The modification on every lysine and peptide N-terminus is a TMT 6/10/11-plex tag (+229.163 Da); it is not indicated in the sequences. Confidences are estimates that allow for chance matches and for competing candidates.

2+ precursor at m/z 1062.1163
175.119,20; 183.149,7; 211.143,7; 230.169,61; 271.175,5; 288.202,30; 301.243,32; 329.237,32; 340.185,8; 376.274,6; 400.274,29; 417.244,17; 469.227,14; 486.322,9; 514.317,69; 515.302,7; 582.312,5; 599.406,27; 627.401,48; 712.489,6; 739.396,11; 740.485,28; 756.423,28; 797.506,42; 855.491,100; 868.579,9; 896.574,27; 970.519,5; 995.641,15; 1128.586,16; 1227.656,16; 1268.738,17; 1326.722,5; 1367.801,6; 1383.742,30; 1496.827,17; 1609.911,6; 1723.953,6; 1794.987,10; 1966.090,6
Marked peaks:
175.12 → y1
288.20 → y2
417.24 → y3
756.42 → y6
855.49 → y7
970.52 → y8
1128.59 → y10
1227.66 → y11
1326.72 → y12
1383.74 → y13
1496.83 → y14
1609.91 → y15
1723.95 → y16
1794.99 → y17
329.24 → b1
400.27 → b2
514.32 → b3
627.40 → b4
740.49 → b5
797.51 → b6
896.57 → b7
995.64 → b8
1268.74 → b11
1367.80 → b12
271.18 → y2-NH3
739.40 → y6-NH3
301.24 → a1
486.32 → a3
599.41 → a4
712.49 → a5
868.58 → a7
183.15 → int PI-CO
211.14 → int PI
340.19 → int PIE
469.23 → int PIEE
582.31 → int PIEEI
230.17 → whole tag
Best candidate: VANLLGVVGTDVPIEEIR (0.99)
Modifications: only the fixed ones | Formula: C92[13C]4H164N23[15N]O29 | Precursor error: -0.9 ppm | Share of listed intensity explained: 98% | Bond coverage: 14 of 17 | Neutral mass: 2122.218 Da

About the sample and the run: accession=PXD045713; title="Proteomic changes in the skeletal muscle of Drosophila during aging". The specimen is from Drosophila melanogaster. Experimental condition: run type: fraction series; strain: w1118; material: thorax (skeletal muscle), male; mixed conditions: age 1 week and 8 weeks; fraction: 3. Cleaved with trypsin. Spectra were recorded on Orbitrap Fusion using HCD fragmentation.